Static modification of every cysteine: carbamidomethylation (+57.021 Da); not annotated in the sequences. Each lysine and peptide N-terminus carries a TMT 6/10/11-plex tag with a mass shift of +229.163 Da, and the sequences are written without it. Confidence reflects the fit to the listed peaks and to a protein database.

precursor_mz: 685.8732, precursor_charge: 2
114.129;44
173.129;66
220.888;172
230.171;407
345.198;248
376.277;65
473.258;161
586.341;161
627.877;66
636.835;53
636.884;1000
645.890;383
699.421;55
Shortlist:
#1 DQILS[Phospho]EK, 0.99
Chemical formula: C51[13C]8H102N11[15N]2O21P | Calculated mass: 1369.7260 Da | Explained intensity: 73% | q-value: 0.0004 | Protein match: Microtubule-associated protein 1A (Map1a, Q9QYR6) | Organism: Mus musculus
Explained peaks:
m/z 230.171: cleaved tag
m/z 345.198: b1
m/z 376.277: y1
m/z 473.258: b2
m/z 586.341: b3
m/z 636.884: prec-H3PO4++
m/z 699.421: b4

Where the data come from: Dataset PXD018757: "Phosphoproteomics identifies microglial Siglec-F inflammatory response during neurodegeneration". The biological source of the sample is Mus musculus. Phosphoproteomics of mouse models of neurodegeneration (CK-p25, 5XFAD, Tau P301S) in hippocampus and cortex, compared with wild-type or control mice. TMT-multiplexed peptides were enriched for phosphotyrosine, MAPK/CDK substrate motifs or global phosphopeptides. Sample details: method: TMT labelled, phosphopeptide enrichment, LC-MS/MS. Proteolytic enzyme: trypsin. The method of fragmentation was HCD.